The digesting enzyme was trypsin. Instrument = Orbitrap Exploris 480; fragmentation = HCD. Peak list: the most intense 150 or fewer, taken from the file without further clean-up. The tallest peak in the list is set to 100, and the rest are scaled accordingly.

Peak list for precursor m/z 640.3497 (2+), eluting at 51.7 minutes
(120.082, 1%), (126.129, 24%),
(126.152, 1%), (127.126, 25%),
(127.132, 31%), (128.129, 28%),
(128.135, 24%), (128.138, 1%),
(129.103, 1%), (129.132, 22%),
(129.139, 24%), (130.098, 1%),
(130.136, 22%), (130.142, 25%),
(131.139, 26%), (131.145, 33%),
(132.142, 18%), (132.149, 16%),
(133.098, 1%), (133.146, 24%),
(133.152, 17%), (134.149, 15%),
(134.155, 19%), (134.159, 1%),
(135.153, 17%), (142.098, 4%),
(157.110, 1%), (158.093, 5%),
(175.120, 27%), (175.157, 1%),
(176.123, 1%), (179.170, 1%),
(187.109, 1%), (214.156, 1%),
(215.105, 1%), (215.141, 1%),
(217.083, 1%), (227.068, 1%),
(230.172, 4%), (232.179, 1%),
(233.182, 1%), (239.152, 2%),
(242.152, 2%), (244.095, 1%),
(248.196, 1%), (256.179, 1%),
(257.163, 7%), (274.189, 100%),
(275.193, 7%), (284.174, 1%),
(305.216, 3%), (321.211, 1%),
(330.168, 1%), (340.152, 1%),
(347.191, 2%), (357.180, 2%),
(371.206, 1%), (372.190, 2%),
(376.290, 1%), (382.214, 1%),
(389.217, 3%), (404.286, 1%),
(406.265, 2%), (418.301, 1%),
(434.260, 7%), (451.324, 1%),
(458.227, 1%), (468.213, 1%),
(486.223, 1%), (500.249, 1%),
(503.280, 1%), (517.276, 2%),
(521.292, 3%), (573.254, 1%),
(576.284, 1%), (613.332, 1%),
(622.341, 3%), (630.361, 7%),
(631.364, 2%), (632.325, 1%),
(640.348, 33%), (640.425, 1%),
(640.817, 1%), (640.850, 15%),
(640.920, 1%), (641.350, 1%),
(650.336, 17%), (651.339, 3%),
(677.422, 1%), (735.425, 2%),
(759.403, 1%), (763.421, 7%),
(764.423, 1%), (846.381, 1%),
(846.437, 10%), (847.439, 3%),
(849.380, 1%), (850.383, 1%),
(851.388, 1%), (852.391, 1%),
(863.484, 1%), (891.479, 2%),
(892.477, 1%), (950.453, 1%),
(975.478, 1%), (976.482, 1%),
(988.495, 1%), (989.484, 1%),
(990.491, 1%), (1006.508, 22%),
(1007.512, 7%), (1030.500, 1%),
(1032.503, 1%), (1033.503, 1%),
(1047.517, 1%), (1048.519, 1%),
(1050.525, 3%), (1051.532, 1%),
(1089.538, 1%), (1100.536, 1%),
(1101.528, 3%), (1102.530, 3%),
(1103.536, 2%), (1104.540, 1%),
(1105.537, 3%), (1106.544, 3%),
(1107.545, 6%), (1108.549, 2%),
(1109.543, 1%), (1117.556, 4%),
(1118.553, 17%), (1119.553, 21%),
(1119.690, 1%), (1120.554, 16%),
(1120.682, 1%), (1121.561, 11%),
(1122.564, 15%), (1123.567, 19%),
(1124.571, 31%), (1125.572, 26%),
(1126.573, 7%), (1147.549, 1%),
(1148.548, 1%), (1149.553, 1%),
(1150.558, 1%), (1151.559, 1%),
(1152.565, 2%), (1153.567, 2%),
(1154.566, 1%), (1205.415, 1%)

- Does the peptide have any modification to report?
  Yes, this peptide carries a TMTpro tag on the N-terminus.

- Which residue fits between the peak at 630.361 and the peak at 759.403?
  The difference is 129.042, which corresponds to glutamate (E), residue mass 129.043.

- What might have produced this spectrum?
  {"[TMTpro]-ESELQDVR": 0.99}

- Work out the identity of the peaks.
  175.120 = y1; 274.189 = y2; 389.217 = y3; 517.276 = y4; 630.361 = y5; 759.403 = y6; 846.437 = y7; 434.260 = b1; 521.292 = b2; 650.336 = b3; 763.421 = b4; 891.479 = b5; 1006.508 = b6; 157.110 = y1-H2O; 158.093 = y1-NH3; 256.179 = y2-H2O; 257.163 = y2-NH3; 371.206 = y3-H2O; 372.190 = y3-NH3; 500.249 = y4-NH3; 613.332 = y5-NH3; 503.280 = b2-H2O; 632.325 = b3-H2O; 988.495 = b6-H2O; 989.484 = b6-NH3; 406.265 = a1; 622.341 = a3; 735.425 = a4; 863.484 = a5; 640.348 = precursor++; 187.109 = internal DV-CO; 214.156 = internal LQ-CO; 215.105 = internal DV; 217.083 = internal SE; 242.152 = internal LQ; 244.095 = internal QD; 330.168 = internal SEL; 357.180 = internal LQD; 458.227 = internal SELQ; 486.223 = internal ELQD; 305.216 = cleaved tag; 126.129 = reporter; 127.126 = reporter; 127.132 = reporter; 128.129 = reporter; 128.135 = reporter; 128.138 = reporter; 129.132 = reporter; 129.139 = reporter; 130.136 = reporter; 130.142 = reporter; 131.139 = reporter; 131.145 = reporter; 132.142 = reporter; 132.149 = reporter; 133.146 = reporter; 133.152 = reporter; 134.149 = reporter; 134.155 = reporter; 134.159 = reporter; 135.153 = reporter; 176.123 = y1 isotope; 275.193 = y2 isotope; 631.364 = y5 isotope; 640.850 = precursor++ isotope; 641.350 = precursor++ 2nd isotope; 651.339 = b3 isotope; 764.423 = b4 isotope; 847.439 = y7 isotope; 892.477 = b5 isotope; 990.491 = b6-NH3 isotope; 1007.512 = b6 isotope

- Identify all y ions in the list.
  y1, y2, y3, y4, y5, y6 and y7.